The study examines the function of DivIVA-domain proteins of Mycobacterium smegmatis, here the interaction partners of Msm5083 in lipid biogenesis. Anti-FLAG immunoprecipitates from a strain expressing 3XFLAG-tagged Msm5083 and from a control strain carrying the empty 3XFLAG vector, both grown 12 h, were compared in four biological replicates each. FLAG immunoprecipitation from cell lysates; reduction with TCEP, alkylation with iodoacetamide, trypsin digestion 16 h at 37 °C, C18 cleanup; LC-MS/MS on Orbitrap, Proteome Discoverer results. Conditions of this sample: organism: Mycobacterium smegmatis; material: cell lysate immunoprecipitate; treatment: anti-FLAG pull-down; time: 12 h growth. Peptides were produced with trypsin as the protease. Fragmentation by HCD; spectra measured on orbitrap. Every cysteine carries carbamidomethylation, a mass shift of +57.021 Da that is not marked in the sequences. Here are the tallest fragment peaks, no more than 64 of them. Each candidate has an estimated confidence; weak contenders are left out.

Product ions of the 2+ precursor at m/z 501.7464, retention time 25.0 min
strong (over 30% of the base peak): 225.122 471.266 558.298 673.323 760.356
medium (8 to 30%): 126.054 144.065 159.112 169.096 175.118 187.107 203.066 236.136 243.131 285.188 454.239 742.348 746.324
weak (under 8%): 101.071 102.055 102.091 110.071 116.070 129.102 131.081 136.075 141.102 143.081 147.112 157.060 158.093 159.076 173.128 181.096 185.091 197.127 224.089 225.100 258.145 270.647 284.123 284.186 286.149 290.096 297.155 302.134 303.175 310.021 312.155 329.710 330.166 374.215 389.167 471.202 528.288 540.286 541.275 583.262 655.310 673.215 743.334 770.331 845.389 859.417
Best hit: (+42.01)-TVSDSPAQR
Assignment confidence: high, 99%
Close rivals: nothing close
Calculated mass: 1001.4778 Da | Precursor error: +0.5 ppm | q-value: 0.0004 | Order not fixed by the main ion series: none
Peak identities: 175.118 is y1, 303.175 is y2, 374.215 is y3, 471.266 is y4, 236.136 is y4++, 558.298 is y5, 673.323 is y6, 760.356 is y7, 859.417 is y8, 144.065 is b1, 243.131 is b2, 330.166 is b3, 158.093 is y1-NH3, 286.149 is y2-NH3, 454.239 is y4-NH3, 540.286 is y5-H2O, 541.275 is y5-NH3, 270.647 is y5-H2O++, 655.310 is y6-H2O, 742.348 is y7-H2O, 743.334 is y7-NH3, 225.122 is b2-H2O, 312.155 is b3-H2O, 116.070 is a1, 141.102 is int PA-CO, 159.112 is int VS-CO, 169.096 is int PA, 185.091 is int SP, 187.107 is int VS, 203.066 is int SD, 284.123 is int VSD-H2O, 290.096 is int SDS, 297.155 is int PAQ, 302.134 is int VSD, 389.167 is int VSDS, 101.071 is Imm-Q